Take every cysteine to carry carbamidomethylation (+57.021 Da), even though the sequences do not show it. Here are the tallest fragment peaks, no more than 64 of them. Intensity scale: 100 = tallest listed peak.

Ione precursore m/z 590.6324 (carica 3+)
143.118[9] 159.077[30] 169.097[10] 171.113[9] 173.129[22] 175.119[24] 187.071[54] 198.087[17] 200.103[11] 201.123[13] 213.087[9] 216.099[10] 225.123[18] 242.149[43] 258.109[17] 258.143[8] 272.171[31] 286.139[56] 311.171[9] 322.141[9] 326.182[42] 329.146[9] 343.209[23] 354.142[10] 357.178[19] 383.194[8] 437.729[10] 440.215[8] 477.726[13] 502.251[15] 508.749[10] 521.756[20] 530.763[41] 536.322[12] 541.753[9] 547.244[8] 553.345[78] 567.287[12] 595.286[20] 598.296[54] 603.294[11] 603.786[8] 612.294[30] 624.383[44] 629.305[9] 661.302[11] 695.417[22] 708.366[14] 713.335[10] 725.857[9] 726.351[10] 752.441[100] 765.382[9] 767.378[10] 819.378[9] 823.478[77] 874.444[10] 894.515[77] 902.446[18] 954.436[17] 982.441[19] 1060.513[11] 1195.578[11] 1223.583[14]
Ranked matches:
  LQTDHIGHTGYINTVT (0.99)
Molecular formula: C77H120N22O26 | Matched intensity: 25% | Backbone bonds with an ion: 9 of 15 | Measured neutral mass: 1768.875 Da | Specificity: one end was not made by the enzyme
Fragment annotation: [(242.149, "b2"), (595.286, "b5"), (708.366, "b6"), (765.382, "b7"), (383.194, "b7++"), (902.446, "b8"), (502.251, "b9++"), (1060.513, "b10"), (530.763, "b10++"), (1223.583, "b11"), (612.294, "b11++"), (725.857, "b13++"), (201.123, "y2-H2O"), (225.123, "b2-NH3"), (440.215, "b4-H2O"), (521.756, "b10-H2O++"), (603.294, "b11-H2O++"), (603.786, "b11-NH3++"), (567.287, "a5"), (1195.578, "a11"), (322.141, "int. TGY"), (354.142, "int. TDH")]

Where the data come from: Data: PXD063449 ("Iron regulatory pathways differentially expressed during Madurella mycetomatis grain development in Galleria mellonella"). Derived from Madurella mycetomatis. Experimental condition: strain: MM55; material: mycelia; treatment: iron limitation; time: 7 days; medium: iron-deplete yeast nitrogen base with glucose and glutamine, pH 6.5; extract: SDS lysate, FASP tryptic digest. The proteins were cleaved with trypsin. Acquisition details: instrument Q Exactive, fragmentation HCD.